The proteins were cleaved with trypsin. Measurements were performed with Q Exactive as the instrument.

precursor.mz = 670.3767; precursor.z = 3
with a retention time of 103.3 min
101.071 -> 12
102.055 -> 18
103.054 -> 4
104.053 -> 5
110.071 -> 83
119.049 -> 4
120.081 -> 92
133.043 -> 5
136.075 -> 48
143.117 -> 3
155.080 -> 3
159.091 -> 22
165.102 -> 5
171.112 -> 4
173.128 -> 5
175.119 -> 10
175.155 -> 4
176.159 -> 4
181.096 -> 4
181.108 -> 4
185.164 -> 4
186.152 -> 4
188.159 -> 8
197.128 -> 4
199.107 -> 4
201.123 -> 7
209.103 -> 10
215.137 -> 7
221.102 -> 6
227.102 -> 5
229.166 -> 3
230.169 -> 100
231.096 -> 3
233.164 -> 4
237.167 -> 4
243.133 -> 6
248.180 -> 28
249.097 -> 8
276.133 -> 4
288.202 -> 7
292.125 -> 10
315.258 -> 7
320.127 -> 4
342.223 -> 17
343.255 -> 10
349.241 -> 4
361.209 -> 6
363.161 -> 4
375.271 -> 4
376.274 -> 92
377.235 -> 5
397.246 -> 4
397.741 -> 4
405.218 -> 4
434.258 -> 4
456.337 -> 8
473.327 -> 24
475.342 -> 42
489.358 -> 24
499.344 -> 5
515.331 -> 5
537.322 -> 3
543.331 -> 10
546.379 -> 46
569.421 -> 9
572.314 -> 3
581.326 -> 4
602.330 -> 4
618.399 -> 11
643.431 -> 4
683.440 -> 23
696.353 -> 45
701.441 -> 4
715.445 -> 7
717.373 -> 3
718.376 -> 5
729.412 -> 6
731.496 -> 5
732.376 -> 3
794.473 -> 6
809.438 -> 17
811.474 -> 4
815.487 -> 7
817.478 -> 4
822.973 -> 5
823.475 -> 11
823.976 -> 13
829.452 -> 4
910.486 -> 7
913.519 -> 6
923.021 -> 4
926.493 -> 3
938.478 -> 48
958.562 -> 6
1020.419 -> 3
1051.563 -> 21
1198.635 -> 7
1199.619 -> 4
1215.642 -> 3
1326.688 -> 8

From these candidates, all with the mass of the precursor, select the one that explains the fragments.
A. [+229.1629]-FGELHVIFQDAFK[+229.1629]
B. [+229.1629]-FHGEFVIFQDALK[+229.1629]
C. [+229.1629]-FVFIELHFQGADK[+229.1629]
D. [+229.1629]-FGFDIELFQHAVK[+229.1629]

Answer: D
b and y ions matched in the spectrum: 3 for A, 3 for B, 2 for C and 16 for D.

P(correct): 90%
Peak identities:
101.071 immonium Q
102.055 immonium E
110.071 immonium H
120.081 immonium F
143.117 internal AV-28
171.112 internal AV
181.108 internal HA-28
209.103 internal HA
215.137 internal IE-28
230.169 cleaved tag
243.133 internal IE
276.133 internal FQ
342.223 y4^2+
349.241 a1
376.274 y1
377.235 b1
397.741 y5-17^2+
434.258 b2
475.342 y2
546.379 y3
581.326 b3
683.440 y4
696.353 b4
732.376 b10^2+
794.473 y5-17
809.438 b5
910.486 a6
938.478 b6
958.562 y6
1051.563 b7
1198.635 b8
1326.688 b9